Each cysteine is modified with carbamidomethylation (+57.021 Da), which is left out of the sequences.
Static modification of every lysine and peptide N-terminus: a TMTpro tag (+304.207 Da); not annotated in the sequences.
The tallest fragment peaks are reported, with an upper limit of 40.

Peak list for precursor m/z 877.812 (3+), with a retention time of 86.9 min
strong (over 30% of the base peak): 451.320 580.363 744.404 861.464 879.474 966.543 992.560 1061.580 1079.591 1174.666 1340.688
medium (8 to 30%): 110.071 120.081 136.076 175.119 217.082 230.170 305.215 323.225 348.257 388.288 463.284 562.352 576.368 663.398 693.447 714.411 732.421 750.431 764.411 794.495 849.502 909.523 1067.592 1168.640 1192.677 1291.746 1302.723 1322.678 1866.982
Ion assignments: y1 +K = 451.32; y2 +E = 580.36; y3 +L = 693.45; y4 +T = 794.50; y5 +D = 909.52; y6 +G = 966.54; y7 +T = 1067.59; y8 +T = 1168.64; y10 +GD = 1340.69; b2 +SA = 463.28; b3 +L = 576.37; b4 +S = 663.40; b5 +S = 750.43; b6 +E = 879.47; b7 +L = 992.56; b8 +S = 1079.59; b9 +L = 1192.68; b10 +V = 1291.75; y2-H2O = 562.35; y10-H2O = 1322.68; b5-H2O = 732.42; b6-H2O = 861.46; b8-H2O = 1061.58; b9-H2O = 1174.67; int(SE) = 217.08; tag ion = 305.22
Top candidate: SALSSELSLVGDTTGDTLEK
ID confidence: secure
Modified residues: only the fixed ones
Formula: C100[13C]14H193N23[15N]4O42
Calculated mass: 2630.4148 Da
Matched intensity: 78%
Cleavages seen: 17 of 19
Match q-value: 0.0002
Neutral mass: 2630.414 Da
Order not fixed by the main ion series: S1-A2, G11-D12

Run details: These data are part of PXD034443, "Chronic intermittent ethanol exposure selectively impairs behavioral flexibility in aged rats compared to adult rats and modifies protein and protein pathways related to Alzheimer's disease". The sample was taken from Rattus norvegicus. Conditions of this sample: material: hippocampus; time: young adult (8 weeks old at start); tmt mix: ethanol gavage and water gavage rats; fraction: 21. For digestion, trypsin was used. The spectra were recorded on Q Exactive HF.